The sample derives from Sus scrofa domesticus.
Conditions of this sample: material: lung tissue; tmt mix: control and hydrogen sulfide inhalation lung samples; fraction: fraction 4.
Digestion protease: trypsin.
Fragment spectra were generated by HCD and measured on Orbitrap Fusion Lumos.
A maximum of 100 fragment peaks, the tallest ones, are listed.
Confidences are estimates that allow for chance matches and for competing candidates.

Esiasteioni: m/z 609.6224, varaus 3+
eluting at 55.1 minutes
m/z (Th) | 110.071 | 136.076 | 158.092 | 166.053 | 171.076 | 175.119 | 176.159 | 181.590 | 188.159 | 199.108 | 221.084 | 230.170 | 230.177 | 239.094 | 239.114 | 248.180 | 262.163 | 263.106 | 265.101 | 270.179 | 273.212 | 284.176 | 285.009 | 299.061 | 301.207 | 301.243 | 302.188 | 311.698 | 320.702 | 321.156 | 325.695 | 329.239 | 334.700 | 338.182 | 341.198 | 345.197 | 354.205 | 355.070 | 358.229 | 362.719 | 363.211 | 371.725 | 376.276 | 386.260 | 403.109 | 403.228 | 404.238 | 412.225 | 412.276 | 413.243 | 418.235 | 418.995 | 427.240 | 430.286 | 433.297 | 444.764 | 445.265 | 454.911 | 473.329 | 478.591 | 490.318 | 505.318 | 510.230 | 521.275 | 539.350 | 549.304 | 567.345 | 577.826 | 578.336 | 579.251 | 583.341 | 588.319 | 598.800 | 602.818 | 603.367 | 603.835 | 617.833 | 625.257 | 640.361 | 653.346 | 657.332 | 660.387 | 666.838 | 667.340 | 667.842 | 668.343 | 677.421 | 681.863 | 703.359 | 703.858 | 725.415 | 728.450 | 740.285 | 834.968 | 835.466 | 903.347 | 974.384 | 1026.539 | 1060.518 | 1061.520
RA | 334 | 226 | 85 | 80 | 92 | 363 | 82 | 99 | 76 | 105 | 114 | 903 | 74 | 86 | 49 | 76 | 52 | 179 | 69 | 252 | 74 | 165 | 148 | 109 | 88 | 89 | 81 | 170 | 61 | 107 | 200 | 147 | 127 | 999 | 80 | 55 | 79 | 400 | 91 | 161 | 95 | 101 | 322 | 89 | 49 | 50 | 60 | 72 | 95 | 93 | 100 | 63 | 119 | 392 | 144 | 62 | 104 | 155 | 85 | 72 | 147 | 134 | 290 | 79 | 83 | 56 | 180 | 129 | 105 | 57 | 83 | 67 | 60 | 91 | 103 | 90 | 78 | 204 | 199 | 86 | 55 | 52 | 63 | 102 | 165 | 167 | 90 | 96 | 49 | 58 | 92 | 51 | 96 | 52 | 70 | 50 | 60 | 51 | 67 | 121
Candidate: [+229.1629]-VTHTGQAYDDGDYR
Estimated probability: 99%
Formula: C75[13C]4H116N21[15N]O28
Calculated mass: 1825.8434 Da
Mass error: +1.1 ppm
Backbone bonds with an ion: 12 of 13
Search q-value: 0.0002
Source protein: NADH dehydrogenase [ubiquinone] iron-sulfur protein 6, mitochondrial (NDUFS6, A0A4X1THU2)
Position in protein: 38-51
Marked peaks: {"y(2)": 338.182, "intact tag": 230.170, "b(2)": 430.286, "y(1)": 175.119, "Imm-H": 110.071, "y(4)": 510.230, "Imm-Y": 136.076, "y(5)": 625.257, "b(4)-H2O 2+": 325.695, "b(3)": 567.345, "b(3) 2+": 284.176, "b(1)": 329.239, "b(4) 2+": 334.700, "b(6) 2+": 427.240, "y(2)-NH3": 321.156, "b(6)-H2O 2+": 418.235, "y(6)": 740.285, "b(2)-H2O": 412.276, "b(5) 2+": 363.211, "b(5)": 725.415, "a(1)": 301.243, "y(1)-NH3": 158.092, "a(3)": 539.350, "b(5)-H2O 2+": 354.205, "b(6)-H2O": 835.466, "y(8)": 974.384, "y(7)": 903.347, "internal DDGD": 403.109}